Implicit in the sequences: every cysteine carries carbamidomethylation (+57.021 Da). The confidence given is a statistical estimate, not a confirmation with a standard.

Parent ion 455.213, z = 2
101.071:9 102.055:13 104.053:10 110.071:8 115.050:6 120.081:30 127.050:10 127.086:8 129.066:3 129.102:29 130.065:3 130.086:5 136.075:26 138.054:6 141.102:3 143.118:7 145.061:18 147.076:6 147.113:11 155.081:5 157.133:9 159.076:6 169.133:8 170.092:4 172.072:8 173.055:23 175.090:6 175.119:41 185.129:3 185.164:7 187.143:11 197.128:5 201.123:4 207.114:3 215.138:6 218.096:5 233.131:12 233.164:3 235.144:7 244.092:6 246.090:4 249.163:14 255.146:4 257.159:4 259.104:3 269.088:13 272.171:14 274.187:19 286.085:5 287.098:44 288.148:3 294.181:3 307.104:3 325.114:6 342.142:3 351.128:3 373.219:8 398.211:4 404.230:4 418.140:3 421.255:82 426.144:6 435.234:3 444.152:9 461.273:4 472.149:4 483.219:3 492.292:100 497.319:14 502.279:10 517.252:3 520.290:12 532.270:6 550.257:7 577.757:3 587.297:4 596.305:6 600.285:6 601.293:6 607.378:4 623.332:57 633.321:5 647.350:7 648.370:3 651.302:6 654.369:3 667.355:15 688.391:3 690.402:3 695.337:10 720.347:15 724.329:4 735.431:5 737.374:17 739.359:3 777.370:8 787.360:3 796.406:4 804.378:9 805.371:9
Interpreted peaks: y1 = 175.12, y2 = 274.19, y3 = 421.26, y4 = 492.29, y5 = 623.33, y6 = 737.37, b2 = 173.06, b3 = 287.10, b4 = 418.14, y2-NH3 = 257.16, y3-NH3 = 404.23, y6-NH3 = 720.35, y7-NH3 = 777.37, b3-H2O = 269.09, b5-NH3 = 472.15, a2 = 145.06, a3 = 259.10, internal GN = 172.07, internal NM-CO = 218.10, internal NM = 246.09, immonium M = 104.05, immonium F = 120.08
Leading candidate: DGNMAFVR
Estimated confidence: 90%
Close rivals: none
Modifications: none
Chemical formula: C38H60N12O12S
Calculated mass: 908.4174 Da
Share of listed intensity explained: 49%
Neutral mass: 908.411 Da

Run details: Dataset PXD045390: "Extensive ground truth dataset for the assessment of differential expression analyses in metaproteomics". Proteins were proteolysed with trypsin. The peptide ions were fragmented by HCD; the mass spectrometer was Orbitrap Exploris 480.